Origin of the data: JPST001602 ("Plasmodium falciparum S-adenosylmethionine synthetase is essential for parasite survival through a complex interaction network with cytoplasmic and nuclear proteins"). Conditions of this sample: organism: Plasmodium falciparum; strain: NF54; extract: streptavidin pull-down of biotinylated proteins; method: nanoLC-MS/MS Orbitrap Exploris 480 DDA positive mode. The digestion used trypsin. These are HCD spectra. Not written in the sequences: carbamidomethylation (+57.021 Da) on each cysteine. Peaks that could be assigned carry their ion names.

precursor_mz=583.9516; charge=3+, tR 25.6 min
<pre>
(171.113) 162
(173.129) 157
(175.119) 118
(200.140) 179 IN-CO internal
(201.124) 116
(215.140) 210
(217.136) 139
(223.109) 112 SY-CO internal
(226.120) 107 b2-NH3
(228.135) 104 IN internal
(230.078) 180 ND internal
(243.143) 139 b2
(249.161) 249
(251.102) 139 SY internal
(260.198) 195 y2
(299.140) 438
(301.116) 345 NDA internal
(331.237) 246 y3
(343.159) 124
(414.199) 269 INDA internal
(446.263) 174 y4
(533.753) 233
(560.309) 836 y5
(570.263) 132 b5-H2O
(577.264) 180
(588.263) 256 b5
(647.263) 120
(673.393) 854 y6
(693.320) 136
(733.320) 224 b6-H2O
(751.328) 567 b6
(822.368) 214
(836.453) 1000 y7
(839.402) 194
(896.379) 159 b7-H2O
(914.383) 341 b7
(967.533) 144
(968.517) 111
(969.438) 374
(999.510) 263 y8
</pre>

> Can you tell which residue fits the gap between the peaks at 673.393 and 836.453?
The step is 163.060; tyrosine (Y) has residue mass 163.063 and matches it.

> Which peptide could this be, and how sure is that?
NKEESYYYINDAIK
Assignment confidence: 99%
Alternative assignments: nothing close

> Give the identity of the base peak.
The signal at m/z 836.453 corresponds to y7, namely the last 7 residues (YINDAIK), charge 1+.

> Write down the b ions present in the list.
b2, b5, b6 and b7.